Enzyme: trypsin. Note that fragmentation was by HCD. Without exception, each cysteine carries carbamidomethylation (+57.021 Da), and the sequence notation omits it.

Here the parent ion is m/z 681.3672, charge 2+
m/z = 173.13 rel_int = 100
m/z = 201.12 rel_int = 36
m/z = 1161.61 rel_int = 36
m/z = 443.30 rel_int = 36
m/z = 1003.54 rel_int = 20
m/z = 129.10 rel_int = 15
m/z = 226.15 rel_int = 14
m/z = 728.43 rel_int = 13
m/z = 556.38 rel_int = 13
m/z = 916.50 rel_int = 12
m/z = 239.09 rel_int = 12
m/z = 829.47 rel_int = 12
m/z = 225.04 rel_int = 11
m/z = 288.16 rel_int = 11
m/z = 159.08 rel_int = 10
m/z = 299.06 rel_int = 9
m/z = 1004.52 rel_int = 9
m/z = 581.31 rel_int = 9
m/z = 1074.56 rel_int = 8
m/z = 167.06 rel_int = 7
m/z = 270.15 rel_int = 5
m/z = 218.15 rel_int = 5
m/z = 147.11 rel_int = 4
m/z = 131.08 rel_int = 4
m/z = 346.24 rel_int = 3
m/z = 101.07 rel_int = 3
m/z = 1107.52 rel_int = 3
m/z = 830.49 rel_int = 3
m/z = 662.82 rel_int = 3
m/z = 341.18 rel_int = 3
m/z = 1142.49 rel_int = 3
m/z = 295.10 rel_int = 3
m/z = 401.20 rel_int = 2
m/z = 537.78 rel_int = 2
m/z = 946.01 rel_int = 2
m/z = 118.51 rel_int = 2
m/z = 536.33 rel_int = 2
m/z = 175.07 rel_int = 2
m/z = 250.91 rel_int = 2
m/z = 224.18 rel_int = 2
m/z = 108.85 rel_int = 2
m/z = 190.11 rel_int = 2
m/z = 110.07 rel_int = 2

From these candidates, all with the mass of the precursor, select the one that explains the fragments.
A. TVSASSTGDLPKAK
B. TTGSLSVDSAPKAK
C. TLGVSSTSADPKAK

A, TVSASSTGDLPKAK.

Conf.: 99%
Explained peaks:
mz,ion
173.13,a(2)
201.12,b(2)
1161.61,y(12)
443.30,y(4)
1003.54,y(10)
129.10,y(1)-H2O
226.15,internal-PK
728.43,y(7)
556.38,y(5)
916.50,y(9)
829.47,y(8)
288.16,b(3)
159.08,internal-SA
581.31,y(12)(2+)
1074.56,y(11)
270.15,b(3)-H2O
218.15,y(2)
147.11,y(1)
131.08,internal-SA-CO
346.24,y(3)
341.18,b(4)-H2O
537.78,y(11)(2+)
175.07,internal-SS